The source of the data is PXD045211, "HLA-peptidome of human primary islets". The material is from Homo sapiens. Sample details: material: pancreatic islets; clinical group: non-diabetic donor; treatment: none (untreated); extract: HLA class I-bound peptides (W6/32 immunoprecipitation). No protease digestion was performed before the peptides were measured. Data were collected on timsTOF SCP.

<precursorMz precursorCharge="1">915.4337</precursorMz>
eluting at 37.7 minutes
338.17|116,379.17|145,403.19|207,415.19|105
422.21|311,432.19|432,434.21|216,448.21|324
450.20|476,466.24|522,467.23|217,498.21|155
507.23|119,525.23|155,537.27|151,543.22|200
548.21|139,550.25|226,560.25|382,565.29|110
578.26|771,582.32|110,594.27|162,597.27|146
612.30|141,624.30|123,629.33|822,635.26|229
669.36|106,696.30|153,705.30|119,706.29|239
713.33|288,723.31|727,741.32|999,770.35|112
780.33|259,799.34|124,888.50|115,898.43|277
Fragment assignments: y(3) = 338.17, b(4) = 379.17, a(5) = 422.21, b(5)-H2O = 432.19, int. FSAQ = 434.21, b(5) = 450.20, y(4) = 466.24, y(5) = 537.27, b(6)-H2O = 560.25, b(6) = 578.26, y(6) = 624.30, a(7) = 713.33, b(7)-H2O = 723.31, b(7) = 741.32, b(8)-H2O = 780.33
Call: GSFSAQYGV, very high
Mods: none
Elemental formula: C41H58N10O14
Matched intensity: 55%
Cleavages seen: 5 of 8
Order not shown by the fragments: G1-F3, G8-V9